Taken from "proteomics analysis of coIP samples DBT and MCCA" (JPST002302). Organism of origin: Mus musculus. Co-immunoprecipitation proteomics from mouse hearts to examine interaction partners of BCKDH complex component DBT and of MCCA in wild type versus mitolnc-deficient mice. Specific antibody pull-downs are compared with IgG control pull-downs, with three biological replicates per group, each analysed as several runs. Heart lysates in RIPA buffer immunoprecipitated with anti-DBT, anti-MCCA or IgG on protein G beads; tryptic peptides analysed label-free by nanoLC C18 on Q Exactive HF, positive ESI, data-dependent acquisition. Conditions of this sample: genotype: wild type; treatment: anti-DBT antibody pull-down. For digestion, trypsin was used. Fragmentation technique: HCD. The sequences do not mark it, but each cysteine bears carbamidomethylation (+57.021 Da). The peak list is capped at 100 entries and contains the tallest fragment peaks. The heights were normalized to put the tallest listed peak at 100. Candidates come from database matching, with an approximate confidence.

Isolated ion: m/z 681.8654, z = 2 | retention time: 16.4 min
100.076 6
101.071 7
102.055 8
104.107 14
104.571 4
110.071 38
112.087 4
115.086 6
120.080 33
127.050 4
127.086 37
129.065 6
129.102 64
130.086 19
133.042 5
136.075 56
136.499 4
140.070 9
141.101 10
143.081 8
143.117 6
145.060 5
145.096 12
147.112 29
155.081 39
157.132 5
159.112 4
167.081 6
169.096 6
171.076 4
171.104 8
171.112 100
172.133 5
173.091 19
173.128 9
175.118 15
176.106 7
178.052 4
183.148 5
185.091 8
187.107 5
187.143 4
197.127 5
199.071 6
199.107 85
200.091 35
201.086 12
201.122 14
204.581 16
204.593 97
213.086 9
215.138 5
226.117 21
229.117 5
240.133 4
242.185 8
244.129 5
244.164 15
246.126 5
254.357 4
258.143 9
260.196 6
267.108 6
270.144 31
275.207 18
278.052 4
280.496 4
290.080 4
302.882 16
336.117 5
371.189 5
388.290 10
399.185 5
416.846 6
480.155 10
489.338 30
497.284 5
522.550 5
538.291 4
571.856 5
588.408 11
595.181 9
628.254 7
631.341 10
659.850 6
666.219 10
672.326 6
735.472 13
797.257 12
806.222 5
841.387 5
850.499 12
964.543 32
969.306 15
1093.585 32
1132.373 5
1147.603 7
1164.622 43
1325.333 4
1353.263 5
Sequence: [+26.0157]-TAAENDFVTLKK (confidence 40%); none of these (confidence 60%)
Measured neutral mass: 1361.716 Da
Peaks accounted for: y(1) = 147.112, y(2) = 275.207, y(3) = 388.290, y(4) = 489.338, y(5) = 588.408, y(6) = 735.472, y(7) = 850.499, y(8) = 964.543, y(9) = 1093.585, y(10) = 1164.622, b(2) = 199.107, b(3) = 270.144, b(4) = 399.185, b(6) = 628.254, y(1)-H2O = 129.102, y(1)-NH3 = 130.086, y(9)-H2O^2 = 538.291, y(10)-NH3 = 1147.603, a(1) = 100.076, a(2) = 171.112, a(4) = 371.189, E immonium = 102.055, F immonium = 120.080